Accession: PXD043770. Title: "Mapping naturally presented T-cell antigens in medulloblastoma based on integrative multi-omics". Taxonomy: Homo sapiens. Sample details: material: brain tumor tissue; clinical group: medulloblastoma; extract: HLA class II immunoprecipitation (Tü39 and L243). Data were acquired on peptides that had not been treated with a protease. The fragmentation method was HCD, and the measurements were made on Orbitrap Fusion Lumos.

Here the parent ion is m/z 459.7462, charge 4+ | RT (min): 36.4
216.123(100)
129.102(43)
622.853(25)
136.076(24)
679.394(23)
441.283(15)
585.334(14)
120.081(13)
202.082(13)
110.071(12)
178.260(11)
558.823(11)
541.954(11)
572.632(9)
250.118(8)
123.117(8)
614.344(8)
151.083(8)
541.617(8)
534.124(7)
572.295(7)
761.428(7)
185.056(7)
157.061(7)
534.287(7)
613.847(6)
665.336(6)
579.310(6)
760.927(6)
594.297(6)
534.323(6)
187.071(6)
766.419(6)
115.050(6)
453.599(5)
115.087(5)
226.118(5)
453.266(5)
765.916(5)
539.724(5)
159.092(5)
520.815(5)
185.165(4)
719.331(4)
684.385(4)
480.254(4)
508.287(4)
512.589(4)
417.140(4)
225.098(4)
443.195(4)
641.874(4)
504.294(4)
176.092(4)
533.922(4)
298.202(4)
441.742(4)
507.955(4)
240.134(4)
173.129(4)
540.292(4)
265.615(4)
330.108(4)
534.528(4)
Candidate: SNNYLQIRGIKKTDEG (90%)
PTMs: none
Elemental formula: C78H130N24O27
Precursor mass error: +1.1 ppm
Bonds covered: 5 of 15
From protein: Neural cell adhesion molecule 1 (NCAM1, P13591)
Species: Homo sapiens
Order not fixed by the main ion series: S1-N2, I7-G16
Fragment annotation: 136.076 imm(Y); 185.056 b2-17; 187.071 y2-18; 202.082 b2; 453.266 y12^3; 453.599 y12^3+i; 558.823 y10^2; 613.847 y11-18^2; 614.344 y11-17^2; 622.853 y11^2; 679.394 y12^2; 760.927 y13^2; 761.428 y13^2+i